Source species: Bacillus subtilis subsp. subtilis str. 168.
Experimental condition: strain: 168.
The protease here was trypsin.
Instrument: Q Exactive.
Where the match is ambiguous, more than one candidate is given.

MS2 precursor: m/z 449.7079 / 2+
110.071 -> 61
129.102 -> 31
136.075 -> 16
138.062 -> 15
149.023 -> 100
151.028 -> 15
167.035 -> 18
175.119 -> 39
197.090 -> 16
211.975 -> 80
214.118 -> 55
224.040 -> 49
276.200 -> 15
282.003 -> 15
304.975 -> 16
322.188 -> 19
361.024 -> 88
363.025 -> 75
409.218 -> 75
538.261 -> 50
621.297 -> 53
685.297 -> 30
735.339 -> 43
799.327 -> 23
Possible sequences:
1) VNM[Oxidation]ESFR: high
Modifications: oxidation on M3
Molecular formula: C37H59N11O13S
Monoisotopic mass: 897.4015 Da
Mass error: -0.2 ppm
Matched intensity: 38%
Bond coverage: 5 of 6
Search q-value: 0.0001
Observed mass: 897.401 Da
Interpreted peaks: {"175.119": "y1+", "197.090": "b2-NH3+", "214.118": "b2+", "322.188": "y2+", "409.218": "y3+", "538.261": "y4+", "621.297": "y5-CH4SO+", "685.297": "y5+", "735.339": "y6-CH4SO+"}